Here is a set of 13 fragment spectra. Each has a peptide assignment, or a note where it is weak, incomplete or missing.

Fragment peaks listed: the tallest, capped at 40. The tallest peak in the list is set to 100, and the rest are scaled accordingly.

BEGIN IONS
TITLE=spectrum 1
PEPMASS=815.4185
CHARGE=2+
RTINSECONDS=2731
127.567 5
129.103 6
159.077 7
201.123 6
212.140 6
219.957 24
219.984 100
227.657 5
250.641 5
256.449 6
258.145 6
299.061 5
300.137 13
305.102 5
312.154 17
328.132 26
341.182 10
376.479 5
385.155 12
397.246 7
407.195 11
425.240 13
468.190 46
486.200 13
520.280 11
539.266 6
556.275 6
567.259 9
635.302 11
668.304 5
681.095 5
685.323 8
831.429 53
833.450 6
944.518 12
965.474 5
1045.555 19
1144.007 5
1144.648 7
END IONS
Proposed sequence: C(pyrocam)AIGTVTLPVDLMEK (prob. 0.70)
Interpreted peaks:
- 831.43: y7
- 468.19: b5-H2O
- 328.13: b3
- 1045.56: y9
- 312.15: internal-PVD
- 300.14: a3
- 425.24: internal-LPVD
- 486.20: b5
- 385.16: b4
- 944.52: y8
- 407.20: y3
- 635.30: y5
- 520.28: y4
- 567.26: b6-H2O
- 685.32: internal-PVDLME
- 159.08: internal-GT
- 129.10: y1-H2O
- 201.12: internal-TV
- 258.15: y2-H2O
- 668.30: b7-H2O

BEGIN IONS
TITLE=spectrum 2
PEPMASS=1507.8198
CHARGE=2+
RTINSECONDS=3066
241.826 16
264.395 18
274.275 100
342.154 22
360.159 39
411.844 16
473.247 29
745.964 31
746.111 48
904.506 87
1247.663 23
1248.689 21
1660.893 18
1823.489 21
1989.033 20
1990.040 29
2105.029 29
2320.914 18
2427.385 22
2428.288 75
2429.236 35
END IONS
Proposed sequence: EVMLLPLIDGSALNSLVQSQPPFLFQR via the M+2 peak (prob. 0.55)
Interpreted peaks:
- 904.51: y7
- 360.16: b3
- 473.25: b4
- 1990.04: y18 isotope
- 1247.66: y10
- 342.15: b3-H2O
- 1989.03: y18
- 1660.89: y14

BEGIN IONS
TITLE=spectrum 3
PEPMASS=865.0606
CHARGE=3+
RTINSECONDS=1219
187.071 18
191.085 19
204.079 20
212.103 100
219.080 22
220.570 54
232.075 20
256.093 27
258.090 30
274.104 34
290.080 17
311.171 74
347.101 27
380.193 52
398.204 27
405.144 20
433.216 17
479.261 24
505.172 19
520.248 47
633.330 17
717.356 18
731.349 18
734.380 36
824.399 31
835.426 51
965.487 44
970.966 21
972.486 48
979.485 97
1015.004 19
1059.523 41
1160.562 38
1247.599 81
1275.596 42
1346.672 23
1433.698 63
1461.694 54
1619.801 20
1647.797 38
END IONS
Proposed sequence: MSGEC(cam)APNVSVS(fo)VSTSHTTISGGGSR (prob. 0.55); MSGEC(cam)APNVS(fo)VSVSTSHTTISGGGSR (prob. 0.25); MSGEC(cam)APNVSVSVS(fo)TSHTTISGGGSR (prob. 0.05)
These differ only in where the modification sits.
Interpreted peaks, taking the likeliest candidate:
- 212.10: internal-PN
- 979.49: y20^2+
- 1247.60: y13
- 311.17: internal-PNV
- 1461.69: y15
- 835.43: y9
- 972.49: y10
- 520.25: y6
- 1059.52: y11
- 1160.56: y12
- 1647.80: y17
- 734.38: y8
- 274.10: internal-SGE
- 824.40: y17^2+
- 258.09: b3-H2O
- 398.20: internal-PNVS
- 347.10: internal-GEC(cam)
- 256.09: internal-SGE-H2O
- 1346.67: y14
- 219.08: b2
- 970.97: y20-NH3^2+
- 405.14: b4
- 232.08: internal-C(cam)A
- 204.08: internal-C(cam)A-CO
- 191.09: a2
- 1015.00: y21^2+
- 187.07: internal-GE
- 731.35: y15^2+
- 717.36: y8-NH3
- 633.33: y7
- 290.08: internal-EC(cam)
- 433.22: y5

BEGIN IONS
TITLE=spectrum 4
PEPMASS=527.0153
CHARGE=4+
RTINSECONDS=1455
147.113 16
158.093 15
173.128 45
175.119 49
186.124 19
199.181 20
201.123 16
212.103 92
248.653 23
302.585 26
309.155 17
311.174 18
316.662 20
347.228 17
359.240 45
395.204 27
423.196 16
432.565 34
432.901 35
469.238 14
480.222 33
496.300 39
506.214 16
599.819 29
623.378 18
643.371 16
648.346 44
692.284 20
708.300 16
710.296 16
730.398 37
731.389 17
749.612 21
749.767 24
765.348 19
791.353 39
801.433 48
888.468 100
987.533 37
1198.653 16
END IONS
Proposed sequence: VDAHGPMTPPNVSASFHALR via the M+1 peak (prob. 0.99)
Elemental formula: C92H142N28O27S
Interpreted peaks:
- 888.47: y8
- 212.10: b4^2+
- 175.12: y1
- 801.43: y7
- 359.24: y3
- 648.35: y12^2+
- 496.30: y4
- 791.35: b8-H2O
- 730.40: y6
- 987.53: y9
- 432.90: y12^3+ isotope
- 432.57: y12^3+
- 480.22: b5
- 599.82: y11^2+
- 395.20: a4
- 248.65: y4^2+
- 311.17: internal-PNV
- 309.16: internal-PPN
- 423.20: b4
- 708.30: b7
- 643.37: y5
- 158.09: y1-NH3
- 469.24: internal-PNVSA

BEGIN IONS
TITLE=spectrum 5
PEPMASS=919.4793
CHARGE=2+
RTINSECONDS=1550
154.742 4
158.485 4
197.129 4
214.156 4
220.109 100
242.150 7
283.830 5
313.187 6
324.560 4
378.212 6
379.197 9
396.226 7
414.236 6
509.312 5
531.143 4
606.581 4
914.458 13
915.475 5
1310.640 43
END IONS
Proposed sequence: QIATLPSPDSPLSNPGSR via the M+1 peak (prob. 0.90)
Elemental formula: C78H129N23O28
Interpreted peaks:
- 1310.64: y13
- 396.23: b4-H2O
- 242.15: b2
- 414.24: b4
- 313.19: b3
- 509.31: b5-H2O
- 214.16: a2

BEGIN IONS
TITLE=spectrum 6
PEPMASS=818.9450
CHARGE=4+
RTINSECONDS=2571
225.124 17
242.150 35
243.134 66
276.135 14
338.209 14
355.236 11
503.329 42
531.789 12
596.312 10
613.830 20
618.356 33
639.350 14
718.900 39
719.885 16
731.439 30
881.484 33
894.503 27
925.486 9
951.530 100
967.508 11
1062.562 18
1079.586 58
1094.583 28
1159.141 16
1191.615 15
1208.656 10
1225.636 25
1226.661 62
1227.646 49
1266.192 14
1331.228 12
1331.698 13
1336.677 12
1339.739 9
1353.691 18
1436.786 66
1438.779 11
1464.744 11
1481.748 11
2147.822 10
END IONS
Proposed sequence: ELLQQMNVGTRPINLEPIFQGYIDSLKR (prob. 0.90)
Elemental formula: C146H238N40O43S | Precursor mass error: +3.7 ppm
Interpreted peaks:
- 951.53: y8
- 243.13: b2
- 1436.79: y12
- 1226.66: y10
- 1079.59: y9
- 503.33: y4
- 718.90: y12^2+
- 242.15: internal-LQ
- 618.36: y5
- 731.44: y6
- 894.50: y7
- 613.83: y10^2+
- 1062.56: y9-NH3
- 225.12: b2-H2O
- 1159.14: y20^2+
- 276.14: internal-FQ
- 338.21: b3-H2O
- 1331.23: y23^2+
- 531.79: y9-NH3^2+
- 967.51: b17^2+
- 355.24: internal-LLQ
- 1208.66: y21^2+
- 1339.74: y11

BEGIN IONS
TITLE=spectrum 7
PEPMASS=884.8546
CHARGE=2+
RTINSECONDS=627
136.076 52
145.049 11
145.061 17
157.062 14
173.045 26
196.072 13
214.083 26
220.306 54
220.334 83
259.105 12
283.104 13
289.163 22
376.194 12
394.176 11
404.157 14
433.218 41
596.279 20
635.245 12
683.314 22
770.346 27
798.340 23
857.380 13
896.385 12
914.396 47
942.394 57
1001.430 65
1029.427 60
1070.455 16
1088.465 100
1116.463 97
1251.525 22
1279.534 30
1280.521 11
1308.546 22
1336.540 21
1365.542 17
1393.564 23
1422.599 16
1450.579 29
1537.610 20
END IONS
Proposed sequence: GSSSGGGYS(fo)SGSSSYGSGGR (prob. 0.45); GSSSGGGYSS(fo)GSSSYGSGGR (prob. 0.35)
These differ only in where the modification sits.
Interpreted peaks, taking the likeliest candidate:
- 1116.46: y12
- 1001.43: y11
- 136.08: immonium Y
- 914.40: y10
- 433.22: y5
- 1279.53: y13
- 1450.58: y16
- 770.35: y8
- 214.08: b3-H2O
- 1393.56: y15
- 289.16: y3
- 683.31: y7
- 1336.54: y14
- 1537.61: y17
- 596.28: y6
- 145.06: b2
- 857.38: y9
- 376.19: y4
- 896.39: y10-H2O
- 259.11: internal-SGGG
- 635.25: b8-H2O

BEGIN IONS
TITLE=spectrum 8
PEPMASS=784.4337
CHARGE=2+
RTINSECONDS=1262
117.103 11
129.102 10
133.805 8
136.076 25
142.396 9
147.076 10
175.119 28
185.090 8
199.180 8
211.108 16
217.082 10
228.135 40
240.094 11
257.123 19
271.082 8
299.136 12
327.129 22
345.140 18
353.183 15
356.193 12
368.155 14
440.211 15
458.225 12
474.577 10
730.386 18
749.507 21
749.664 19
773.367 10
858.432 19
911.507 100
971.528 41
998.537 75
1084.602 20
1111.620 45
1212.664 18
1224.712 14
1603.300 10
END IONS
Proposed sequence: VQQQIIQQQLS(fo)AR (prob. 0.80)
Interpreted peaks:
- 971.53: y8
- 228.14: b2
- 175.12: y1
- 1084.60: y9
- 858.43: y7
- 1212.66: y10
- 730.39: y6
- 211.11: b2-NH3
- 356.19: b3

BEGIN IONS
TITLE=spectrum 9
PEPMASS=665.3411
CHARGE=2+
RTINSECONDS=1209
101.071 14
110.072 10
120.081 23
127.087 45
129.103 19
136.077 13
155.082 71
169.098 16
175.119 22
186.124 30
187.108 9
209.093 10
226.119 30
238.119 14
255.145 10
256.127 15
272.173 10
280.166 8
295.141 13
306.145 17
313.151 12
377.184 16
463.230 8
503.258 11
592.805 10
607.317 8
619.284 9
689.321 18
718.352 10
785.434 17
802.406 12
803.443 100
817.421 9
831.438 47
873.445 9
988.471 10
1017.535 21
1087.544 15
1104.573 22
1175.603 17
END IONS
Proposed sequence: GPASS(fo)VPVTYAPR (prob. 0.85)
Elemental formula: C59H92N16O19 | Precursor mass error: -3.6 ppm
Interpreted peaks:
- 803.44: y7
- 155.08: b2
- 127.09: a2
- 226.12: b3
- 1104.57: y10
- 175.12: y1
- 1017.54: y9
- 785.43: y7-H2O
- 1175.60: y11
- 169.10: internal-PA
- 256.13: internal-PAS
- 1087.54: y10-NH3
- 238.12: internal-PAS-H2O
- 136.08: immonium Y
- 295.14: b4-H2O
- 313.15: b4
- 255.15: y2-NH3
- 272.17: y2
- 607.32: y5

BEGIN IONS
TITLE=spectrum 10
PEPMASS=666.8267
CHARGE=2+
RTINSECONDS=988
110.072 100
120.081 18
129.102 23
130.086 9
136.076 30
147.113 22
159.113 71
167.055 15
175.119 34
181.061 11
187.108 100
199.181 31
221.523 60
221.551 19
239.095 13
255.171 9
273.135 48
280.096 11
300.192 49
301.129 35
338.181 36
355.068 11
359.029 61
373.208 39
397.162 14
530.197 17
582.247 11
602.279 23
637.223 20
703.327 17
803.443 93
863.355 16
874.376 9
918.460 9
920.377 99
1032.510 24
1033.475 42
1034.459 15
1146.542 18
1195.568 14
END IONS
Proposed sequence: SVIIGC(cam)TGGS(fo)PEK (prob. 0.85)
Elemental formula: C55H93N15O21S | Precursor mass error: -0.2 ppm
Interpreted peaks:
- 187.11: b2
- 920.38: y9
- 159.11: a2
- 300.19: b3
- 373.21: y3
- 602.28: y6
- 129.10: y1-H2O
- 147.11: y1
- 1146.54: y11
- 703.33: y7
- 863.36: y8
- 130.09: y1-NH3

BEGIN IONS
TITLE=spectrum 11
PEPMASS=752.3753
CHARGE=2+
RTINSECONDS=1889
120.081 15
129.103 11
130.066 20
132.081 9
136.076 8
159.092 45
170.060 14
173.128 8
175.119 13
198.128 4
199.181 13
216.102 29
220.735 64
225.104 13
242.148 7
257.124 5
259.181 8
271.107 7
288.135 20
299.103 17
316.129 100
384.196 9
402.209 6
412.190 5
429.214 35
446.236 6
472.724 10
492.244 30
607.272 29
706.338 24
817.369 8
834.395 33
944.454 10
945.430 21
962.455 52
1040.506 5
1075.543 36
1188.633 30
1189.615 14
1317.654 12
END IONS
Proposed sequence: WELLQQVDTS(fo)TR (prob. 0.30); WELLQQVDTST(fo)R (prob. 0.30); WELLQQVDT(fo)STR (prob. 0.30)
These differ only in where the modification sits.
Interpreted peaks, taking the likeliest candidate:
- 316.13: b2
- 962.46: y8
- 159.09: immonium W
- 1075.54: y9
- 429.21: b3
- 834.40: y7
- 492.24: y4
- 1188.63: y10
- 607.27: y5
- 706.34: y6
- 945.43: y8-NH3
- 288.14: a2
- 175.12: y1
- 1317.65: y11
- 472.72: y8-H2O^2+
- 944.45: y8-H2O
- 817.37: y7-NH3
- 242.15: internal-LQ
- 257.12: internal-QQ

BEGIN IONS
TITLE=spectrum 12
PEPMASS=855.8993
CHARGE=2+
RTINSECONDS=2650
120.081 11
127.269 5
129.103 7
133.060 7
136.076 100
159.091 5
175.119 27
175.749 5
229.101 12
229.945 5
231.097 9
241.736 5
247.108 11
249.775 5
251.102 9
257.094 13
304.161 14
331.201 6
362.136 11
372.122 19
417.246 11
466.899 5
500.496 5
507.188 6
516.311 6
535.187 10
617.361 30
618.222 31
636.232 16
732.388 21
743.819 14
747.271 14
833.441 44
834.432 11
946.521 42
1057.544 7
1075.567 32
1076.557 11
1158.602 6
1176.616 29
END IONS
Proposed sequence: C(pyrocam)LDYTELTDTVIER (prob. 0.75)
Interpreted peaks:
- 136.08: immonium Y
- 833.44: y7
- 946.52: y8
- 1075.57: y9
- 618.22: b5-H2O
- 617.36: y5
- 1176.62: y10
- 175.12: y1
- 732.39: y6
- 372.12: b3
- 636.23: b5
- 304.16: y2
- 747.27: b6-H2O
- 257.09: b2
- 229.10: a2
- 417.25: y3
- 535.19: b4
- 231.10: internal-TE
- 1057.54: y9-H2O
- 1158.60: y10-H2O
- 516.31: y4
- 507.19: a4

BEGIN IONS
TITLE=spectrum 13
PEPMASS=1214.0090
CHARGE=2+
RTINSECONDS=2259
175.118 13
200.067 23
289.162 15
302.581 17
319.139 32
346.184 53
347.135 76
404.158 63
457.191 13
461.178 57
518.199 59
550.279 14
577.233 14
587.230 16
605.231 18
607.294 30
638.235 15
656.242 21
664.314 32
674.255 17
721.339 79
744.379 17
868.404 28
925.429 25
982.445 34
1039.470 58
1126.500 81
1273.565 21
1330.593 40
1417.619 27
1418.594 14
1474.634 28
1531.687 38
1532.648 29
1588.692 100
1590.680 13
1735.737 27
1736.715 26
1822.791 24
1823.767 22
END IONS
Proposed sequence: (fo)-GGGFGGGSSFGGGSGFSGGGFGGGGFGGGR (prob. 0.90)
Elemental formula: C104H139N33O36 | Precursor mass error: -1.1 ppm
Interpreted peaks:
- 1588.69: y20
- 1126.50: y14
- 721.34: y9
- 347.14: b4
- 404.16: b5
- 518.20: b7
- 1039.47: y13
- 461.18: b6
- 346.18: y4
- 1330.59: y16
- 982.45: y12
- 319.14: a4
- 664.31: y8
- 607.29: y7
- 1474.63: y18
- 868.40: y10
- 1417.62: y17
- 1735.74: y21
- 925.43: y11
- 1822.79: y22
- 200.07: b3
- 1273.57: y15
- 605.23: b8
- 674.26: b9-H2O
- 289.16: y3
- 550.28: y6
- 577.23: a8
- 175.12: y1

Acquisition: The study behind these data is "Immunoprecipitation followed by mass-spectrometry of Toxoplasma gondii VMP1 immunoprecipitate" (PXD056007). Sample: Toxoplasma gondii RH. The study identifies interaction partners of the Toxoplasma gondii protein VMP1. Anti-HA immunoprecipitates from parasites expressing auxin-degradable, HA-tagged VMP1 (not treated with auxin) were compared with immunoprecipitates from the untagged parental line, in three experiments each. Sample details: strain: RH TIR1; material: tachyzoites grown in human foreskin fibroblasts; genotype: VMP1 auxin-inducible degron, HA-tagged; treatment: no auxin (IAA); time: 48 h post-infection; extract: anti-HA immunoprecipitate. Proteins were digested with trypsin. Acquired on Q Exactive HF with HCD.